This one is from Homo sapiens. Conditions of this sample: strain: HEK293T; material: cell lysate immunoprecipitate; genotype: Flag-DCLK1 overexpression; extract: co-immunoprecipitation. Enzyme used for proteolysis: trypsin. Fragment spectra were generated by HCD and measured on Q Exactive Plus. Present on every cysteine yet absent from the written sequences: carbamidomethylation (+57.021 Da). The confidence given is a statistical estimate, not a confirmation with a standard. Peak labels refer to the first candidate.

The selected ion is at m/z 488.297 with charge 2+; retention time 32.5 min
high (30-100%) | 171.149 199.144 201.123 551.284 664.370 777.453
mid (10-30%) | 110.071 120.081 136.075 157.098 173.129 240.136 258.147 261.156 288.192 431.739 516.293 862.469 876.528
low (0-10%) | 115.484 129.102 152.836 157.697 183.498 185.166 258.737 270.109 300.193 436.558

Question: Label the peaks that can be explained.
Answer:
m/z 777.453: y6
m/z 171.149: a2
m/z 551.284: y4
m/z 199.144: b2
m/z 664.370: y5
m/z 120.081: imm F
m/z 876.528: y7
m/z 258.147: y2-H2O
m/z 129.102: y1-H2O

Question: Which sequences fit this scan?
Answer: VVLLFQEK
Estimated probability: 0.99
Other possibilities: nothing close

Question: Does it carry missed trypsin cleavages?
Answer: No missed cleavages.

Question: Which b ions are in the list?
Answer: b2.

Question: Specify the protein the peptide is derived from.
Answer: Protein Njmu-R1 (C17orf75, Q9HAS0), residues 209 to 216.